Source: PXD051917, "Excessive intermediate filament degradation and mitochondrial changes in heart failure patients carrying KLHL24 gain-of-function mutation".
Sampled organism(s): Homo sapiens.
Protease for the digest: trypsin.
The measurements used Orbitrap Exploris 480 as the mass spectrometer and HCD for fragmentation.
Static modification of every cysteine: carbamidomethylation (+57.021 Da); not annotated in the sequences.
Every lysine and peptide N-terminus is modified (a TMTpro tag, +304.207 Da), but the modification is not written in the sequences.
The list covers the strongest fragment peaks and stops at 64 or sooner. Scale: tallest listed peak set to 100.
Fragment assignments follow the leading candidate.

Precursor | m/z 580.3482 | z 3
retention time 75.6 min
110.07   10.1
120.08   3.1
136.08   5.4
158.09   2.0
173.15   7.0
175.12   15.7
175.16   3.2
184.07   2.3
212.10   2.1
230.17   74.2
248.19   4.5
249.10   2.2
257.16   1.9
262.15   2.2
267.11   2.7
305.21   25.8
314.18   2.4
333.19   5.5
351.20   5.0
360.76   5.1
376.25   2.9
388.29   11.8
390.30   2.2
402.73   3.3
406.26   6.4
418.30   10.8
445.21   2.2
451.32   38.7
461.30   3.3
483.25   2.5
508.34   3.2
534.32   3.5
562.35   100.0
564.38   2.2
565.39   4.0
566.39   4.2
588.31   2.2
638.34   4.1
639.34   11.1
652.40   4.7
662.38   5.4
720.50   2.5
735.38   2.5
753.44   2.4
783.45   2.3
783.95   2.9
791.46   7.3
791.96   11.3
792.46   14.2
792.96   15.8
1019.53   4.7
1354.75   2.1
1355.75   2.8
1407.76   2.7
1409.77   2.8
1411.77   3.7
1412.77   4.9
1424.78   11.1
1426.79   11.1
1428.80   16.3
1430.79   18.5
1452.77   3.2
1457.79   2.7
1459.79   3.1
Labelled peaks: y1 175.12; y3 720.50; y3++ 360.76; b1 406.26; b2 534.32; b3 662.38; b6 1019.53; y1-NH3 158.09; tag ion 305.21
Proposed peptides: {"TQQLEDLKR": "45%"}